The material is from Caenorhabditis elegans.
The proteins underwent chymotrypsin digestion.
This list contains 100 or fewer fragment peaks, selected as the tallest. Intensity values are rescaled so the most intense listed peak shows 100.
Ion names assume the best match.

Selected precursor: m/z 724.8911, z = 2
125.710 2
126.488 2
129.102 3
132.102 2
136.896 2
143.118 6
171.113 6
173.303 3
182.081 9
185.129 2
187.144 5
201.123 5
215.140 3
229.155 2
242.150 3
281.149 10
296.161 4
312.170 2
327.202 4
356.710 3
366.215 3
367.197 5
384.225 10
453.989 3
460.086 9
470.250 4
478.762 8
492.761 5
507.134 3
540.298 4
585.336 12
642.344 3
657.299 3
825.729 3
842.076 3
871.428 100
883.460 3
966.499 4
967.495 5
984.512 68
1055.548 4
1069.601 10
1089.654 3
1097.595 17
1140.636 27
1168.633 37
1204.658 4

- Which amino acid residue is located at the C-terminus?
  Tyrosine, symbol Y.

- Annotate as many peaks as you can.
  182.08 = y1, 281.15 = y2, 215.14 = b2, 585.34 = b5, 871.43 = b8, 984.51 = b9, 492.76 = b9²⁺, 1097.60 = b10, 1168.63 = b11, 966.50 = b9-H2O, 540.30 = b10-H2O²⁺, 187.14 = a2, 1069.60 = a10, 1140.64 = a11, 143.12 = int. AV-CO, 171.11 = int. AV, 185.13 = int. LA, 967.50 = b9-H2O M+1

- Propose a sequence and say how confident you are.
  TIRVDGNDLLAVY (confident)

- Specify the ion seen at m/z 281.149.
  m/z 281.149 is identified as y2, representing the last 2 residues (VY), charge 1+.

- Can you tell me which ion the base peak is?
  m/z 871.428 represents b8, namely the first 8 residues (TIRVDGND), charge 1+.

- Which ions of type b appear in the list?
  b2, b5, b8, b9, b10 and b11.

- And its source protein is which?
  2-oxoisovalerate dehydrogenase subunit alpha, mitochondrial (bckd-1A, O45924), residues 279 to 291.